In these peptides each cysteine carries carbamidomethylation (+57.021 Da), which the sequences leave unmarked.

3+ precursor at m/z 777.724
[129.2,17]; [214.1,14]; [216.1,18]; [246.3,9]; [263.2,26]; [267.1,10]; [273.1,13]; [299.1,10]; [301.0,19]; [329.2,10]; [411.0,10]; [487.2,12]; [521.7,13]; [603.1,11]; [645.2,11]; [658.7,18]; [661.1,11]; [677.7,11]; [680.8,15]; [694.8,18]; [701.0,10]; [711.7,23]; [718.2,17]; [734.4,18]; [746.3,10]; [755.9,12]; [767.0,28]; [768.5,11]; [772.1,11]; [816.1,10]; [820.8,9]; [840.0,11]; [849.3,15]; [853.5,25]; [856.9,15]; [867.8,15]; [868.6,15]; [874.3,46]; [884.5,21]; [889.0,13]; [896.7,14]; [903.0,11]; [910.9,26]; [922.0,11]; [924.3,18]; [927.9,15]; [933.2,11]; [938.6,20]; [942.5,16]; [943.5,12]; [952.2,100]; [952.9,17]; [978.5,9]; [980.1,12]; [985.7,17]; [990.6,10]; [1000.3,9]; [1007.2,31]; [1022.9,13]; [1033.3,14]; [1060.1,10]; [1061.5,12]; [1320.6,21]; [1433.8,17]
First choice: (+43.01)-GLSQGVVDVLGSDHAPHTLEEK (medium, 80%)
Measured neutral mass: 2330.150 Da
What each peak is: 214.1 b2 | 273.1 a3 | 301.0 b3 | 661.1 y12(2+) | 767.0 y14(2+) | 772.1 precursor-H2O(3+) | 853.5 y7 | 856.9 b17(2+) | 874.3 y16(2+) | 924.3 y8 | 952.2 y18(2+) | 1007.2 y19-H2O(2+) | 1061.5 y9 | 1320.6 y12 | 1433.8 y13

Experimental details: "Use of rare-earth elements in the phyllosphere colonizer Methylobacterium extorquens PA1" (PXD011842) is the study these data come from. The sample originates from Methylorubrum extorquens PA1. Recorded for this sample: strain: PA1; material: bacterial cells. Digestion of the proteins employed trypsin. Measured on Orbitrap Fusion (HCD). MS2 resolution: low (0.5 m/z tolerance).